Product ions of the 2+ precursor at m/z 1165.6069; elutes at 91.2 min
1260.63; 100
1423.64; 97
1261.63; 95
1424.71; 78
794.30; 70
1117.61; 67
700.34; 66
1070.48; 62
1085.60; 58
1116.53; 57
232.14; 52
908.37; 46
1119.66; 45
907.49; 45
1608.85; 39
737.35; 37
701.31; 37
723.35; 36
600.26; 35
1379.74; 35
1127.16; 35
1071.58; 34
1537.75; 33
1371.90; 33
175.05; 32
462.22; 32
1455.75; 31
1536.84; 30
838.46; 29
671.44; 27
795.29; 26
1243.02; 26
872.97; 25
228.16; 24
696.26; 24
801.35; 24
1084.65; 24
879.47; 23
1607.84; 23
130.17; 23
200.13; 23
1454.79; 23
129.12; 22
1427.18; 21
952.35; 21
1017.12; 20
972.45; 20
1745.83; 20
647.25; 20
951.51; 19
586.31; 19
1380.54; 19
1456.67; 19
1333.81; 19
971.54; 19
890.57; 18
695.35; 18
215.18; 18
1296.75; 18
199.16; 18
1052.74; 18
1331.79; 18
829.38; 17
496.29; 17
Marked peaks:
- 175.05: y1 +R
- 232.14: y2 +G
- 838.46: y7
- 951.51: y8 +I
- 1260.63: y11 +PLV
- 1423.64: y12 +Y
- 1536.84: y13 +I
- 1607.84: y14 +A
- 872.97: y15^2 +H
- 1116.53: y19^2
- 228.16: b2 +VQ
- 586.31: b5 +TQE
- 723.35: b6 +H
- 794.30: b7 +A
- 907.49: b8 +I
- 1070.48: b9 +Y
- 1379.74: b12 +PLV
- 200.13: a2
- 695.35: a6
- 879.47: a8
- 795.29: b7+i
- 1071.58: b9+i
- 1261.63: y11+i
- 1424.71: y12+i
- 1537.75: y13+i
Putative peptide: VQTQEHAIYPLVISWFADGR [0.90]
Chemical formula: C108H160N28O30; Calculated monoisotopic mass: 2329.1855 Da; Neutral mass: 2329.199 Da; Order not fixed by the main ion series: T3-E5, P10-V12, S14-D18

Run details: The proteins underwent trypsin digestion. The peptide ions were fragmented by HCD; the mass spectrometer was Orbitrap Fusion. Fragment masses are of low resolution, good to about 0.5 m/z.